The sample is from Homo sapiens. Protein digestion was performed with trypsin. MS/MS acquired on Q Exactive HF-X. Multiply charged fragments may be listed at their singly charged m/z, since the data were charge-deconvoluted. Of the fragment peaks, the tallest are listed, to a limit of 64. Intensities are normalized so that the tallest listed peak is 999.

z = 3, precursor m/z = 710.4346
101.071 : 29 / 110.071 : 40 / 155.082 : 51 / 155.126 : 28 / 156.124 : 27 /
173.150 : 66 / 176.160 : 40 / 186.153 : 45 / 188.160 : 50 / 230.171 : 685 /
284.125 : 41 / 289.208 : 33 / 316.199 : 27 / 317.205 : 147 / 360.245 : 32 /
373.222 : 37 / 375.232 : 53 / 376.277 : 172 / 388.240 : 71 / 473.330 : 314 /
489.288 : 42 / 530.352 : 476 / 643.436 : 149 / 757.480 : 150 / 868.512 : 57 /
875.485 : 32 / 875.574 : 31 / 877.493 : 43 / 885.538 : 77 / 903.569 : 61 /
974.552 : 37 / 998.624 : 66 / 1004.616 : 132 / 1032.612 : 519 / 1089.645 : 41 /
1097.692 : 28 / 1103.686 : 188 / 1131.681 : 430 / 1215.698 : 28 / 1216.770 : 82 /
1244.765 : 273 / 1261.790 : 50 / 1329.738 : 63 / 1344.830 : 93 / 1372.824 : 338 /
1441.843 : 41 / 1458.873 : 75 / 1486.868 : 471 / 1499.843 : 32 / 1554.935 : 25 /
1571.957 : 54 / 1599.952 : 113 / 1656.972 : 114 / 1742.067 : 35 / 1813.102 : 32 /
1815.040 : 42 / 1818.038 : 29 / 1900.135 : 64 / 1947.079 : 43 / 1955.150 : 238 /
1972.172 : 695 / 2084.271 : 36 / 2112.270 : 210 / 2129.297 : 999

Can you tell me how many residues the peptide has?
It contains 14 residues.

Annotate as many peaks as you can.
101.07,imm(Q)
155.08,int(GP)
230.17,intact tag
289.21,a1
317.21,b1
360.25,a2
376.28,y1
388.24,b2
473.33,y2
489.29,b3
530.35,y3
643.44,y4
757.48,y5
868.51,y6-NH3
875.57,a5
885.54,y6
903.57,b5
998.62,y7
1004.62,a6
1032.61,b6
1097.69,y8
1103.69,a7
1131.68,b7
1216.77,a8
1244.77,b8
1344.83,a9
1372.82,b9
1458.87,a10
1486.87,b10
1571.96,a11
1599.95,b11
1656.97,b12
1742.07,y12
1813.10,y13
2129.30,prec

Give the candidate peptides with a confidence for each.
[+229.1629]-SATGK[+229.1629]EVLQNLGPK[+229.1629] (99%)

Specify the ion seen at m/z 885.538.
m/z 885.538, ion y6, the last 6 residues (QNLGPK), charge 1+.

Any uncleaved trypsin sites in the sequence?
After K5; 1 in total.

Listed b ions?
b1, b2, b3, b5, b6, b7, b8, b9, b10, b11 and b12.